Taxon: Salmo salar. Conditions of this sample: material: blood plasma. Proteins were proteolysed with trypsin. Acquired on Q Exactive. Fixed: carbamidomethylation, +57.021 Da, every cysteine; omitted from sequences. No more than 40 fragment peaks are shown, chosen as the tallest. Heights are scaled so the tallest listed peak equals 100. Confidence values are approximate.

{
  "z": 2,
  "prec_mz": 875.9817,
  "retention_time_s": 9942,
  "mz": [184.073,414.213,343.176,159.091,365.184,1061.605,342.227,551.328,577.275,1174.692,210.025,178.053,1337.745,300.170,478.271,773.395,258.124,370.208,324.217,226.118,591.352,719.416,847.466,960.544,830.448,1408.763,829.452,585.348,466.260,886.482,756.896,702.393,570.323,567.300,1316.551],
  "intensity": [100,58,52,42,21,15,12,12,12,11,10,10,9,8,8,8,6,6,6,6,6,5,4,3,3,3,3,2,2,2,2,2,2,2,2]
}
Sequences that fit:
* [Carbamyl]-LWAYLTIQQLLSMK (0.90)
Chemical formula: C82H131N19O21S
Source protein: Inter-alpha-trypsin inhibitor heavy chain H3 (LOC106565822, A0A1S3LD30)
Species: Salmo salar
Residues the ladder does not order: L1-W2, S12-K14
Ions assigned: 159.091 (W immonium) | 258.124 (WA internal) | 343.176 (b2) | 365.184 (y3) | 370.208 (IQQ internal) | 414.213 (b3) | 478.271 (y4) | 577.275 (b4) | 591.352 (y5) | 702.393 (y6-NH3) | 719.416 (y6) | 773.395 (b6-H2O) | 829.452 (y7-H2O) | 830.448 (y7-NH3) | 847.466 (y7) | 886.482 (b7-H2O) | 960.544 (y8) | 1061.605 (y9) | 1174.692 (y10) | 1337.745 (y11) | 1408.763 (y12)